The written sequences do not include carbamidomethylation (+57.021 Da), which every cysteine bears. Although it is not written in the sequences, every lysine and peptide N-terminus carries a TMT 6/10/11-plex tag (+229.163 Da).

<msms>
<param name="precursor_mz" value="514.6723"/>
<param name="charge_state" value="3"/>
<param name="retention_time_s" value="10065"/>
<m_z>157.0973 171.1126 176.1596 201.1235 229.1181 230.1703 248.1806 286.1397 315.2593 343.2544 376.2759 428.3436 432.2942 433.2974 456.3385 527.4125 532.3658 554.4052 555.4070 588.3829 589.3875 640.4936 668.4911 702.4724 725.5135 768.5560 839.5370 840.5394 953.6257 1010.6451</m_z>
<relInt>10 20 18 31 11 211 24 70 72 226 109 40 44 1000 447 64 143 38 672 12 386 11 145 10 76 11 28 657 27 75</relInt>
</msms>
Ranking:
- LLVIGDLGVGK: confident, 99%
Chemical formula: C66[13C]8H130N14[15N]2O18
Monoisotopic mass: 1540.9958 Da
Matched intensity: 96%
Bonds covered: 10 of 10
Organism: Homo sapiens
Residues the ladder does not order: none
Marked peaks: 376.2759 -> y1 | 433.2974 -> y2 | 532.3658 -> y3 | 589.3875 -> y4 | 702.4724 -> y5 | 343.2544 -> b1 | 456.3385 -> b2 | 555.4070 -> b3 | 668.4911 -> b4 | 725.5135 -> b5 | 840.5394 -> b6 | 953.6257 -> b7 | 1010.6451 -> b8 | 315.2593 -> a1 | 428.3436 -> a2 | 527.4125 -> a3 | 640.4936 -> a4 | 157.0973 -> int(GV) | 171.1126 -> int(IG) | 201.1235 -> int(DL-CO) | 229.1181 -> int(DL) | 286.1397 -> int(IGD) | 230.1703 -> intact tag

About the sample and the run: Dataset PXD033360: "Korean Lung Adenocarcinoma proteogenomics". Sample origin: Homo sapiens. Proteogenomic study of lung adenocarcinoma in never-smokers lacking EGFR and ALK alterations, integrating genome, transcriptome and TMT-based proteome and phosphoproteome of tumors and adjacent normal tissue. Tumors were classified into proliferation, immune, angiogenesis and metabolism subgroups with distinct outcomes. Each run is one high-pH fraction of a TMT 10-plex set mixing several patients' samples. Sample conditions: material: lung tissue; clinical group: never-smoker lung adenocarcinoma without EGFR or ALK alteration; extract: tryptic peptides, high-pH reversed-phase fraction, global proteome; fraction: 3. Proteins were subjected to digestion with trypsin. The mass spectrometer used was Q Exactive, with HCD as the fragmentation method.